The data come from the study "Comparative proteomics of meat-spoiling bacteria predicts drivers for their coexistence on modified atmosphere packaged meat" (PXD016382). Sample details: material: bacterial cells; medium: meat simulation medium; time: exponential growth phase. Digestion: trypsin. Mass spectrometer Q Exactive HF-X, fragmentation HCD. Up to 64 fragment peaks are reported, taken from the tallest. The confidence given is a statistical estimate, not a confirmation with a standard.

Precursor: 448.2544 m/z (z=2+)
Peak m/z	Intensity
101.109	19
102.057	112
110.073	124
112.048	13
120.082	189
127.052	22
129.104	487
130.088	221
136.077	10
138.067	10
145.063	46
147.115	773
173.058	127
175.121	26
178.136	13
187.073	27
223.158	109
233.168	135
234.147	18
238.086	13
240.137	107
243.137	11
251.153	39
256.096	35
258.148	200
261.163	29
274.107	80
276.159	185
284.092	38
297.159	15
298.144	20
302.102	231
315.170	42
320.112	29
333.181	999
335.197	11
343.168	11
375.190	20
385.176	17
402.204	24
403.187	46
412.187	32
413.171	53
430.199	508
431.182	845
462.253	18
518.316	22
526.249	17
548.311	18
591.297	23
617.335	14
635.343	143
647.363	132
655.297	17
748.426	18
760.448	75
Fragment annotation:
  147.115 y1 +K
  234.147 y2 +S
  335.197 y3 +T
  548.311 y6 +VGG
  635.343 y7 +S
  748.426 y8 +L
  261.163 b2 +FL
  129.104 y1-H2O
  130.088 y1-NH3
  375.190 y4-NH3
  617.335 y7-H2O
  233.168 a2
  315.170 VGGT internal
  101.109 imm(K)
  120.082 imm(F)
Candidates:
- FLSVGGTSK, confident
Mods: none | Molecular formula: C40H66N10O13 | Precursor mass error: +14.7 ppm | Bonds covered: 6 of 8 | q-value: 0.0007 | Neutral mass: 894.494 Da | Order not fixed by the main ion series: V4-G6